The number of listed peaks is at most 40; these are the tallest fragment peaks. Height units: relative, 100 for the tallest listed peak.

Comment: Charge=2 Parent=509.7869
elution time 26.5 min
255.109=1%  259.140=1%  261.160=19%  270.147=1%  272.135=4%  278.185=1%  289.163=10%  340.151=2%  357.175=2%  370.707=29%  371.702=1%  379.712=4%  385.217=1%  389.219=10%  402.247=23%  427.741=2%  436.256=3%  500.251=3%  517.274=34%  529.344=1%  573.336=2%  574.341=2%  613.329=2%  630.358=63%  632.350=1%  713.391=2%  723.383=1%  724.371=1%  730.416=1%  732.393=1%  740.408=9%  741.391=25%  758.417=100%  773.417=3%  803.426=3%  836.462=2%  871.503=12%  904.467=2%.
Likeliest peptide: FLQLDLNR
Reliability: almost certain
Mods: none; Calculated monoisotopic mass: 1017.5607 Da; Precursor error: -1.5 ppm; Bond coverage: 6 of 7; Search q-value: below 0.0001; Protein: Lipoprotein (MXAN_4900, Q1D2R6); Location: 270-277; Protein's organism: Myxococcus xanthus; Precursor neutral mass: 1017.559 Da
Assigned peaks: {"y(2)": 289.163, "y(3)": 402.247, "y(4)": 517.274, "y(4)^2": 259.140, "y(5)": 630.358, "y(6)": 758.417, "y(6)^2": 379.712, "y(7)": 871.503, "y(7)^2": 436.256, "b(2)": 261.160, "b(3)": 389.219, "b(6)": 730.416, "y(2)-NH3": 272.135, "y(3)-NH3": 385.217, "y(4)-NH3": 500.251, "y(5)-NH3": 613.329, "y(6)-H2O": 740.408, "y(6)-NH3": 741.391, "y(6)-H2O^2": 370.707, "y(7)-NH3^2": 427.741, "b(6)-NH3": 713.391, "int. QLD": 357.175}

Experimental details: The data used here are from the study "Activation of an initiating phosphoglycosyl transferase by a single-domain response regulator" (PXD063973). The sample under study is from Myxococcus xanthus DK 1622. Sample details: strain: DK1622 background; material: cells. The proteins underwent trypsin digestion. Instrument: Orbitrap Exploris 480; fragmentation: HCD.